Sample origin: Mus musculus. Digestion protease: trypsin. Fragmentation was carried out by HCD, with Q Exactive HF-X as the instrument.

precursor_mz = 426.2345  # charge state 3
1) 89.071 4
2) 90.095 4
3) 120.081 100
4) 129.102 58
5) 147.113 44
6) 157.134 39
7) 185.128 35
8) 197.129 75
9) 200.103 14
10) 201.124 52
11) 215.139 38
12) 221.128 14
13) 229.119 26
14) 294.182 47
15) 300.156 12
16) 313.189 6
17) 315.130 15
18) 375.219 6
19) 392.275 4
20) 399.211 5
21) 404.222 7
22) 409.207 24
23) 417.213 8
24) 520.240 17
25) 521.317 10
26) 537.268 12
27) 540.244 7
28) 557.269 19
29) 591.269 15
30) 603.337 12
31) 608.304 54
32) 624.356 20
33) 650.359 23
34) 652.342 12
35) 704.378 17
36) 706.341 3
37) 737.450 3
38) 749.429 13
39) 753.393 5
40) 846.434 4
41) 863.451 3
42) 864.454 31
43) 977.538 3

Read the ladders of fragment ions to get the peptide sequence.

Precursor record: m/z 426.2345 | charge 3+ | neutral mass 1275.682 Da.

The y ladder begins at 19.018 (water plus a proton) and is read from the C-terminus:
y1 185.128: +166.110 = R(+10.01)
y(n) 392.275: +207.147 = a gap of unknown composition
y(n) 521.317: +129.042 = E
y(n) 650.359: +129.042 = E
y(n) 749.429: +99.070 = V
y(n) 864.454: +115.025 = D
y(n) 977.538: +113.084 = L/I
Gap between the last y ion and the whole peptide (MH+): 299.15 = a mass that would fit L/I + W

Stepping through the b ions from the N-terminus, beginning from a proton (1.007):
b2 229.119: +228.112 = a mass that would fit D + L/I, or E + V, or M + P
b3 300.156: +71.037 = A

Reading, N- to C-terminus: [gap 228.112]ALDVEE[gap 207.147]R[Label:13C(6)15N(4)] (unresolved stretches are given as masses). Each L may be isoleucine.

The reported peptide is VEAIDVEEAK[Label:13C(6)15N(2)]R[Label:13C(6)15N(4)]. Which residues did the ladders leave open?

Gap 228.112 -> VE (228.111)
Gap 207.147 -> AK[Label:13C(6)15N(2)] (207.146)
Its calculated mass is 1275.679 Da, and the precursor gives 1275.682.

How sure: confident, 99%
Annotated peaks: 185.128 -> y1, 392.275 -> y3, 521.317 -> y4, 650.359 -> y5, 749.429 -> y6, 375.219 -> y6^2+, 864.454 -> y7, 977.538 -> y8, 229.119 -> b2, 300.156 -> b3, 201.124 -> a2